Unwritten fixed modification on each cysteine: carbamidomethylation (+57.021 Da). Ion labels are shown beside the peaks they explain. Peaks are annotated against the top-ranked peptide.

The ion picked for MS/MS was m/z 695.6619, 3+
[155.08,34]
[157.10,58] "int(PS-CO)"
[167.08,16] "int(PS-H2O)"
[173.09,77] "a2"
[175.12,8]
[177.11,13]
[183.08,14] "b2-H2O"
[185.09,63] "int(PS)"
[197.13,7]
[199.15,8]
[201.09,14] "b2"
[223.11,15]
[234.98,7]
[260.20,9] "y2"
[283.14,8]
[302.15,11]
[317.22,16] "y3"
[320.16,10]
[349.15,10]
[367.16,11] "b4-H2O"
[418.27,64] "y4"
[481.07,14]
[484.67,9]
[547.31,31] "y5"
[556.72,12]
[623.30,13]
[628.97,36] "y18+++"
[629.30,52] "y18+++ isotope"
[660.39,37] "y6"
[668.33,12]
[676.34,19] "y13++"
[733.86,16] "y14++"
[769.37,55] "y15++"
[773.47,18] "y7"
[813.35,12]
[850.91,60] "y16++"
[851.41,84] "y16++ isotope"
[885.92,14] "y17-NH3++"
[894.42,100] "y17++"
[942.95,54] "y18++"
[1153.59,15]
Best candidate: EAPSYADQAGGNELLETGIK plus a sodium ion in place of a proton (+21.982 Da), site not determined
Conf.: 0.90
Species: Pseudomonas aeruginosa; Neutral mass: 2083.964 Da

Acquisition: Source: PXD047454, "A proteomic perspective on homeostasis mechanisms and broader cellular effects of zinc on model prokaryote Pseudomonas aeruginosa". Material from Pseudomonas aeruginosa PAO1 was analysed. Proteomic study of how zinc availability affects Pseudomonas aeruginosa, comparing cultures grown in M9 minimal medium with or without 14.2 µM added Zn2+. Strain MPAO1 and a cntM knockout unable to make the zinc-complexing metabolite pseudopaline were used, with biological triplicates analysed by both DDA and DIA. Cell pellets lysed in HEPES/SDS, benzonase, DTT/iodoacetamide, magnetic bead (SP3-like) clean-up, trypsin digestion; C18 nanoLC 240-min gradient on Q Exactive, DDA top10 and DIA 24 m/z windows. The sample: material: cells; medium: M9 minimal medium; time: 16 h (mid-log phase). Enzyme: trypsin. Which instrument? Q Exactive.